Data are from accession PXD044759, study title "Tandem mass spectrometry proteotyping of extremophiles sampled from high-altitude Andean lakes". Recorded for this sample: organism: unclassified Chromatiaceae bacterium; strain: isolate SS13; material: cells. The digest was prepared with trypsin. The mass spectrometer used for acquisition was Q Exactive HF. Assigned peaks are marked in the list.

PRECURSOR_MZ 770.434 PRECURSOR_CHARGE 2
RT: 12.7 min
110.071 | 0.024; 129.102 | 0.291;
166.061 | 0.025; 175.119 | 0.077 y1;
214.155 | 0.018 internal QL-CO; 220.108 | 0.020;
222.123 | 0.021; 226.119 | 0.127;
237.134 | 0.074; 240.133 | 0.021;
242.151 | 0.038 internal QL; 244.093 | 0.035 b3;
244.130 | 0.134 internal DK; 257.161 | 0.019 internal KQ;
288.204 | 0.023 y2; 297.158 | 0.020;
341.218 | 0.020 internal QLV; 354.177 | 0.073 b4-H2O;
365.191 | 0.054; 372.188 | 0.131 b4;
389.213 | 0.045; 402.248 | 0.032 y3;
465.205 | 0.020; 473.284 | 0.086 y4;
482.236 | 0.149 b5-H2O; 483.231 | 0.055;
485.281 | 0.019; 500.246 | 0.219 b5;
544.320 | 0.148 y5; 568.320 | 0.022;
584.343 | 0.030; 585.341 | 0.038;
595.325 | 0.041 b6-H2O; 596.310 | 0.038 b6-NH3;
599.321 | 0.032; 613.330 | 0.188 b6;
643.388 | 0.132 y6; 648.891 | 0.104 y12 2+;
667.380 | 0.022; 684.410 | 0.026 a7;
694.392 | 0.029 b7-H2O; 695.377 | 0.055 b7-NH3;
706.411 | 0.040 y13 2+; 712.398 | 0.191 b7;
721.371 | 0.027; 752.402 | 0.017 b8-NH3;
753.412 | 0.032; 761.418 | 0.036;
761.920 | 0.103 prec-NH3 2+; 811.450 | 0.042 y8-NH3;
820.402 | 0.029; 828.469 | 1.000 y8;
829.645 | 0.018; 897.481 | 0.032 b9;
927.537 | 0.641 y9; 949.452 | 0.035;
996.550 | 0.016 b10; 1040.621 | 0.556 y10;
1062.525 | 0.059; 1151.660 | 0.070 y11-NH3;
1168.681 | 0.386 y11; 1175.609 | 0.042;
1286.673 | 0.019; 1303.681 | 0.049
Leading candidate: GADKQLVGQVAANIR (99%)
PTMs: none
Calculated mass: 1538.8529 Da
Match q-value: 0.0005
Observed mass: 1538.853 Da
Residues the ladder does not order: G1-A2, G8-Q9
Probable co-eluting peptide: VHQILEGTNEIMR, 2+, precursor 770.40. Ions: b2 (237.134) | b3 (365.191) | y7 (820.402) | y9 (1062.525) | y10 (1175.609)